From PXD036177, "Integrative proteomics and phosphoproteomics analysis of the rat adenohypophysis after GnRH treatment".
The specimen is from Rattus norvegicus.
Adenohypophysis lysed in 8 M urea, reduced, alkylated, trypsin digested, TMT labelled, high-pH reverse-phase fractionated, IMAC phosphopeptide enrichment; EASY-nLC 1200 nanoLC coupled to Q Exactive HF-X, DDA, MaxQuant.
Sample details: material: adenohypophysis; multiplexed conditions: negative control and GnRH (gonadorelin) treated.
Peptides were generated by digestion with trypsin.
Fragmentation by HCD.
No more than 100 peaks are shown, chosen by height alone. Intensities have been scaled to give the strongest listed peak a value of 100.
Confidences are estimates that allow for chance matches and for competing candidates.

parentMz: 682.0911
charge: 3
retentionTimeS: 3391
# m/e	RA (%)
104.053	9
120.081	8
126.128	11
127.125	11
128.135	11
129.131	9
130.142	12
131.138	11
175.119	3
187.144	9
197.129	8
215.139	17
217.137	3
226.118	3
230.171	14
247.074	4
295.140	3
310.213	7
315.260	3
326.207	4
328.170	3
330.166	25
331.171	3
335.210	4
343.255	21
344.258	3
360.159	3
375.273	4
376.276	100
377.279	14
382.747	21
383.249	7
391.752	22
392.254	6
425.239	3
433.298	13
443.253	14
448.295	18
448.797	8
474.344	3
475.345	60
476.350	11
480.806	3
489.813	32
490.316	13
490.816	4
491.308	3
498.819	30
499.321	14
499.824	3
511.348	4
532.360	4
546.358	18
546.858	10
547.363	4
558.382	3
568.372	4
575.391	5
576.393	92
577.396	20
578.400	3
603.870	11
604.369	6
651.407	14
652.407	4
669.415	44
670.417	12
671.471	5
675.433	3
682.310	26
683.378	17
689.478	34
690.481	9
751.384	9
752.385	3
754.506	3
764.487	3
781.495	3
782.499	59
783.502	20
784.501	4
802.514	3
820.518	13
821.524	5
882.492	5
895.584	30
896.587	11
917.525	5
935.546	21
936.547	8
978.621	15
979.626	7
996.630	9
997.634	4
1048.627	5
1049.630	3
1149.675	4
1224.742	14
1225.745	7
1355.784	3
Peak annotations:
376.276	y1
475.345	y2
576.393	y3
689.478	y4
820.518	y5
935.546	y6
1048.627	y7
1149.675	y8
343.255	b1
511.348	b3
568.372	b4
669.415	b5
782.499	b6
895.584	b7
996.630	b8
1224.742	b10
1355.784	b11
558.382	y3-H2O
671.471	y4-H2O
802.514	y5-H2O
651.407	b5-H2O
764.487	b6-H2O
978.621	b8-H2O
315.260	a1
754.506	a6
187.144	internal TI-CO
197.129	internal TI-H2O
215.139	internal TI
226.118	internal PAG
247.074	internal DM
330.166	internal TLD
360.159	internal LDM
443.253	internal LTLD
104.053	imm(M)
230.171	cleaved tag
126.128	reporter
127.125	reporter
128.135	reporter
129.131	reporter
130.142	reporter
131.138	reporter
331.171	internal TLD iso1
344.258	b1 iso1
377.279	y1 iso1
476.350	y2 iso1
577.396	y3 iso1
578.400	y3 iso2
652.407	b5-H2O iso1
670.417	b5 iso1
690.481	y4 iso1
783.502	b6 iso1
784.501	b6 iso2
821.524	y5 iso1
896.587	b7 iso1
936.547	y6 iso1
979.626	b8-H2O iso1
997.634	b8 iso1
1049.630	y7 iso1
1225.745	b10 iso1
Call: (tmt)-IPAGTILTLDMLTVK(tmt) (99%)
Calculated mass: 2043.2419 Da; Mass error: +4.7 ppm; Explained intensity: 71%; Bond coverage: 13 of 14